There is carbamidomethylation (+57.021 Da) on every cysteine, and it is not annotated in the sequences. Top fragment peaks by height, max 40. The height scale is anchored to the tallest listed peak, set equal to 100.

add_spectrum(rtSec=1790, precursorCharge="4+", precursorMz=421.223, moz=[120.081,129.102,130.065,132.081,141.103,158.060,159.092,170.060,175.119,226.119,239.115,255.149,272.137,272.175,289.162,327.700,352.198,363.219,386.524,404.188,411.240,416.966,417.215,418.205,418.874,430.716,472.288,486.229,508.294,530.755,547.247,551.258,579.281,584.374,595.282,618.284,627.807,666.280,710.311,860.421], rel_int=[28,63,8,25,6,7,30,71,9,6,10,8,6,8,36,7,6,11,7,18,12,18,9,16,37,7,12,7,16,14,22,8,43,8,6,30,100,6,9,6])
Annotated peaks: 159.09 -> immonium W; 175.12 -> y1; 272.14 -> y2-NH3; 272.18 -> a2; 289.16 -> y2; 386.52 -> y10^3; 411.24 -> b3-NH3; 416.97 -> prec-NH3^4; 417.22 -> prec-NH3^4+i; 418.21 -> y3; 418.87 -> y11^3; 430.72 -> y7^2; 486.23 -> y8-H2O^2; 508.29 -> b4-NH3; 530.76 -> y9^2; 547.25 -> y4; 579.28 -> y10^2; 618.28 -> y5; 627.81 -> y11^2; 860.42 -> y7
Hits:
- WLKPPAENKAEENR | very high
Formula: C74H116N22O23
Theoretical neutral mass: 1680.8584 Da
Matched intensity: 57%
Protein: Tumor necrosis factor receptor superfamily member 19L (RELT, Q969Z4)
Measured neutral mass: 1680.863 Da
Residues the ladder does not order: W1-K3, A6-E7, N8-K9

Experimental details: Organism: Homo sapiens. Digestion of the proteins employed trypsin. The data were collected using HCD fragmentation.